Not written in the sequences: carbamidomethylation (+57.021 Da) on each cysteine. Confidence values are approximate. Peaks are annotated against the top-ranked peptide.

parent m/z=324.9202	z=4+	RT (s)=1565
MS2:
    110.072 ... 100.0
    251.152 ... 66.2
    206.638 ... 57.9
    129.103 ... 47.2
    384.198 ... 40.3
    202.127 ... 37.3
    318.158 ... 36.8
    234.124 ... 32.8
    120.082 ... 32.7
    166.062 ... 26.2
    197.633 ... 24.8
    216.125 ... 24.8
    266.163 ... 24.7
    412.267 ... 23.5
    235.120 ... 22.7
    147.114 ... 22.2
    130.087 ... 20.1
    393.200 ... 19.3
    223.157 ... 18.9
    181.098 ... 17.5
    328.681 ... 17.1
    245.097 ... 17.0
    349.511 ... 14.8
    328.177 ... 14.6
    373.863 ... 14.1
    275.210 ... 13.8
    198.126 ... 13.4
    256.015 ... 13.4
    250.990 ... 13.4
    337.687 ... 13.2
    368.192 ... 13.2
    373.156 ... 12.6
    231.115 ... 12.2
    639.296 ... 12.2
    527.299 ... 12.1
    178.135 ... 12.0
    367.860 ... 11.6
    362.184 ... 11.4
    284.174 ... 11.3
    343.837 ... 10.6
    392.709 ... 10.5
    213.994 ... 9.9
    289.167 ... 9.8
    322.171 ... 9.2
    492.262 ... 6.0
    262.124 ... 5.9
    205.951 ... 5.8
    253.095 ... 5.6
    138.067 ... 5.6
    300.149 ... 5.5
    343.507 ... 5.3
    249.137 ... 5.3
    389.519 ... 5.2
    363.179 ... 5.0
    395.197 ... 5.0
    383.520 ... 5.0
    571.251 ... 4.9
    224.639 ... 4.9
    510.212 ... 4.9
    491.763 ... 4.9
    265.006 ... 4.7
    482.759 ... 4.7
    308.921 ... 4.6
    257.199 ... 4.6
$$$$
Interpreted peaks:
- 147.114: y1 +K
- 275.210: y2 +K
- 412.267: y3 +H
- 206.638: y3^2
- 527.299: y4 +D
- 337.687: y5^2 +F
- 349.511: y8^3 +PM[Oxidation]Q
- 395.197: y9^3 +H
- 251.152: b2 +LH
- 129.103: y1-H2O
- 130.087: y1-NH3
- 257.199: y2-H2O
- 198.126: y3-NH3^2
- 328.681: y5-H2O^2
- 392.709: y6-H2O^2
- 393.200: y6-NH3^2
- 223.157: a2
- 308.921: p-CH4SO^4
- 235.120: HP internal
- 245.097: PM[Oxidation] internal
- 253.095: DH internal
- 266.163: HK internal
- 373.156: PM[Oxidation]Q internal
- 110.072: immonium H
- 120.082: immonium F
Potential peptides:
* LHPM[Oxidation]QFDHKK | 99%
Molecular formula: C58H89N17O15S | Calculated mass: 1295.6445 Da | Bonds covered: 7 of 9 | From protein: Mediator of RNA polymerase II transcription subunit 7 (MED7, O43513) | Residues: 67-76 | Protein's organism: Homo sapiens

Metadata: The sample was obtained from Homo sapiens. Proteolysis: trypsin. The fragmentation method was HCD.